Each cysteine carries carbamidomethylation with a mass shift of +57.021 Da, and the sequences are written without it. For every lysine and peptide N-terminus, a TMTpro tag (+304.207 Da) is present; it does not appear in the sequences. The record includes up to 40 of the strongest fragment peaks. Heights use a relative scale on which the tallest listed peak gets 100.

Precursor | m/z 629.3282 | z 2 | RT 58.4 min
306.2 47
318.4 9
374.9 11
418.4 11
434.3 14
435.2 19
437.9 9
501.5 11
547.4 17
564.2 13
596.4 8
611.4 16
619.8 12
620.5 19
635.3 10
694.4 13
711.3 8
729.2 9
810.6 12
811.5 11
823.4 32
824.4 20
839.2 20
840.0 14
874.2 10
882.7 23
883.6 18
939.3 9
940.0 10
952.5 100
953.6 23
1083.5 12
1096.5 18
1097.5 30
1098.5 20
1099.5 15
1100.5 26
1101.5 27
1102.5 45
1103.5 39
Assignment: ELFEEMR, firm
Mods: only the fixed ones; Error: +1.8 ppm; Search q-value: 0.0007; Measured neutral mass: 1256.642 Da; Residues whose order the peaks leave open: none
Explained peaks: 306.2 is y2 | 435.2 is y3 | 564.2 is y4 | 711.3 is y5 | 824.4 is y6 | 434.3 is b1 | 547.4 is b2 | 694.4 is b3 | 823.4 is b4 | 952.5 is b5 | 1083.5 is b6 | 620.5 is prec-H2O++ | 953.6 is b5 13C

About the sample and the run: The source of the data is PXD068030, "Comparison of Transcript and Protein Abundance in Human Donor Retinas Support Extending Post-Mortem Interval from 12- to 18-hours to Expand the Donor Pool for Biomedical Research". Source organism: Homo sapiens. Sample details: material: retina (macular punch inferior to fovea); mixed in multiplex: post-mortem interval 12 h and 18 h, 7 donors; fraction: high pH fraction 20% acetonitrile. The peptides result from digestion with trypsin. Fragment spectra were generated by CID and measured on Orbitrap Eclipse. Expect fragment mass errors of up to 0.5 m/z.